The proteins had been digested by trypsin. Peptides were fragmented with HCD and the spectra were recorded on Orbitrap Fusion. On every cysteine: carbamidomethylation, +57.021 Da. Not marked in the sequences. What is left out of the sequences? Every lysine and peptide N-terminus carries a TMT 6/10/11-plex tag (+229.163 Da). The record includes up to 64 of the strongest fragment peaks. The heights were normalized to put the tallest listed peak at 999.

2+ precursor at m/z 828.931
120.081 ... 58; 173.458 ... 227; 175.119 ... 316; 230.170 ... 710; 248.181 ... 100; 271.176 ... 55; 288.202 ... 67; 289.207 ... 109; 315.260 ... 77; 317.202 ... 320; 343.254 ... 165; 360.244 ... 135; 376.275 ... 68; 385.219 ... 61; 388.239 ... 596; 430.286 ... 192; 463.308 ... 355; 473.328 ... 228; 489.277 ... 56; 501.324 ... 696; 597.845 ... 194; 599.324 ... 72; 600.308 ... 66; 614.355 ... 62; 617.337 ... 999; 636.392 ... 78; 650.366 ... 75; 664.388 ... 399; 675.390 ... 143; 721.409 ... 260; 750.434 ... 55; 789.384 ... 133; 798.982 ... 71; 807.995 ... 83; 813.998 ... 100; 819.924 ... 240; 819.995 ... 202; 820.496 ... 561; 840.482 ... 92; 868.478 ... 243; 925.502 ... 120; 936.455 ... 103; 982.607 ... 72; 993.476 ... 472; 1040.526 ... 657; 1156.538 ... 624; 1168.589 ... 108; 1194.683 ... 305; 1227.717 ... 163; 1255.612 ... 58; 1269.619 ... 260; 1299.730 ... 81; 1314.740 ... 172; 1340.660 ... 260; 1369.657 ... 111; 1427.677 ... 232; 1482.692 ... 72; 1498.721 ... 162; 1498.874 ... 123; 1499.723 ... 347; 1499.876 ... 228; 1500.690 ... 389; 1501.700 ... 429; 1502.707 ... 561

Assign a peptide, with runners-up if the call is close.
SAIYGFGDQSNLR (prob. 99%)

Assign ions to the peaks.
175.119 [y1], 288.202 [y2], 489.277 [y4], 617.337 [y5], 789.384 [y7], 936.455 [y8], 993.476 [y9], 1156.538 [y10], 1269.619 [y11], 1340.660 [y12], 317.202 [b1], 388.239 [b2], 501.324 [b3], 664.388 [b4], 721.409 [b5], 868.478 [b6], 925.502 [b7], 1040.526 [b8], 1168.589 [b9], 1255.612 [b10], 1369.657 [b11], 271.176 [y2-NH3], 385.219 [y3-NH3], 599.324 [y5-H2O], 600.308 [y5-NH3], 289.207 [a1], 360.244 [a2], 473.328 [a3], 636.392 [a4], 840.482 [a6], 819.924 [parent-H2O^2], 120.081 [imm F], 230.170 [tag ion]
Probable co-eluting peptide: LSPWIRPDSK, 2+, precursor 829.00. Ions: 376.275 [y1], 430.286 [b2], 463.308 [y2], 675.390 [y4], 982.607 [b6], 1194.683 [b8], 1314.740 [y9]